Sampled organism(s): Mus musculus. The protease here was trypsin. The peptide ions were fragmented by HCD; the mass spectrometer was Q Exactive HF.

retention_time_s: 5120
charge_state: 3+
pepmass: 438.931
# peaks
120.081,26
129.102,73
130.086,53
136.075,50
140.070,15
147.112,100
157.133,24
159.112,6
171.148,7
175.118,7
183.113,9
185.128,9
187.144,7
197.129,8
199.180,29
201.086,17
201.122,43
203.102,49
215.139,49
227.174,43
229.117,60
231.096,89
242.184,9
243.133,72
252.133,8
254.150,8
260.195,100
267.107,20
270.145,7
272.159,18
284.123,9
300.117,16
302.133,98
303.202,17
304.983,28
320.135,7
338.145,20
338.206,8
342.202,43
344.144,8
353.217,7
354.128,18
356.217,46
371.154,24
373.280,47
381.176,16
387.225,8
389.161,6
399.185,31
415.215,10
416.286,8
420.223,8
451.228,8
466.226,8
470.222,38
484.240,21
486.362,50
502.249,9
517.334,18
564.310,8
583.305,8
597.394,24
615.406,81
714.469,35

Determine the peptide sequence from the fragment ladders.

Precursor m/z 438.931 at 3+ works out to 1313.771 Da neutral mass.

y series, reading in from the C-terminus, initial value water plus a proton (19.018):
y1 147.112: +128.094 = K
y2 260.195: +113.083 = L/I
y3 373.280: +113.085 = L/I
y4 486.362: +113.082 = L/I
y5 615.406: +129.044 = E
y6 714.469: +99.063 = V
MH+ minus the last y ion: 600.31 = a gap that this step does not resolve

Start at 1.007 (a proton) and follow the b series from the N-terminus:
b2 231.096: +230.089 = a gap consistent with E + T
b3 302.133: +71.037 = A
b4 415.215: +113.082 = L/I
b5 502.249: +87.034 = S

Across the two ladders, b 502.249 to the complement of y 714.469: 99.07 = V

So far the sequence reads [gap 230.089]ALSVVELLLK, with masses in place of the unread parts. L = Leu or Ile.

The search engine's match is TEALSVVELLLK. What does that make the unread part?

230.089 = TE (calculated 230.090)
The whole peptide comes to 1313.781 Da, against 1313.771 measured.

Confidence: almost certain
Fragment assignments: 129.102 [y1-18] | 130.086 [y1-17] | 147.112 [y1] | 157.133 [int(AL-28)] | 183.113 [int(LS-18)] | 185.128 [int(AL)] | 187.144 [y3^2] | 199.180 [int(LL-28)] | 201.086 [int(EA)] | 201.122 [int(LS)] | 203.102 [a2] | 215.139 [int(EL-28)] | 227.174 [int(LL)] | 229.117 [int(VE)] | 231.096 [b2] | 242.184 [y2-18] | 243.133 [int(EL)] | 254.150 [int(ALS-18)] | 260.195 [y2] | 272.159 [int(ALS)] | 284.123 [b3-18] | 302.133 [b3] | 338.206 [int(ELL-18)] | 342.202 [int(VEL)] | 356.217 [int(ELL)] | 373.280 [y3] | 415.215 [b4] | 484.240 [b5-18] | 486.362 [y4] | 502.249 [b5] | 583.305 [b6-18] | 597.394 [y5-18] | 615.406 [y5] | 714.469 [y6]